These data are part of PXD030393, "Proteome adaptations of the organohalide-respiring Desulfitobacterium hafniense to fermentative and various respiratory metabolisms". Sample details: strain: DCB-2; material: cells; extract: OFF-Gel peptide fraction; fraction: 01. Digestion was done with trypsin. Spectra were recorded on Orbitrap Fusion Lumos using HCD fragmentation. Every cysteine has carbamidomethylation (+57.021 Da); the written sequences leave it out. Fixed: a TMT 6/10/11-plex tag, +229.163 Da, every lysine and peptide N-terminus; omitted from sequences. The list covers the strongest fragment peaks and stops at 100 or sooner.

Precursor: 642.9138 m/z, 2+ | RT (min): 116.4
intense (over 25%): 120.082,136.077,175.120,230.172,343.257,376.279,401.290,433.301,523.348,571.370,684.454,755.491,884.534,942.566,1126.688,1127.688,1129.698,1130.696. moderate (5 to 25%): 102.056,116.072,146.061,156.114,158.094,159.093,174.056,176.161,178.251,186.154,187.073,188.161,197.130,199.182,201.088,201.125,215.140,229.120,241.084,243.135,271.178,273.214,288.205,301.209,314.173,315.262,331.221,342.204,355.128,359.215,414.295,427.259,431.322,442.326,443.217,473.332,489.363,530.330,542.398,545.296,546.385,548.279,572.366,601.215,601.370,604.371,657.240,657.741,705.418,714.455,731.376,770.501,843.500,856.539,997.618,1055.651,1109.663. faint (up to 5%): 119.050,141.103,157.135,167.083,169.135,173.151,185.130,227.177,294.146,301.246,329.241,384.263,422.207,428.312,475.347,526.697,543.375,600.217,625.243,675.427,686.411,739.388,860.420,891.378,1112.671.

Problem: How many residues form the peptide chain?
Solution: Length: 9 residues.

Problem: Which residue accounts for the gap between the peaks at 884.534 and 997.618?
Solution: Subtraction gives 113.084, which matches the residue mass of leucine or isoleucine (L/I) (113.084).

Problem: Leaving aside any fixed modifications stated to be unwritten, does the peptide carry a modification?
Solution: No, none to report.

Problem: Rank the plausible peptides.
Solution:
1. LVEIAEILR 99%

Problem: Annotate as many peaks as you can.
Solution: y1+ = 175.12, y2+ = 288.21, y3+ = 401.29, y4+ = 530.33, y5+ = 601.37, y6+ = 714.46, y7+ = 843.50, y8+ = 942.57, b1+ = 343.26, b2+ = 442.33, b3+ = 571.37, b4+ = 684.45, b5+ = 755.49, b6+ = 884.53, b7+ = 997.62, y1-NH3+ = 158.09, y2-NH3+ = 271.18, y3-NH3+ = 384.26, a1+ = 315.26, a3+ = 543.38, a6+ = 856.54, internal EIA = 314.17, internal VEI = 342.20, internal IAEI = 427.26, internal EIAE = 443.22, imm(E) = 102.06, tag ion = 230.17

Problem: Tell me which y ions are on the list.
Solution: y1, y2, y3, y4, y5, y6, y7 and y8.

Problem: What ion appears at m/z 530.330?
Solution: You are looking at y4+ at m/z 530.330, which corresponds to the last 4 residues (EILR), charge 1+.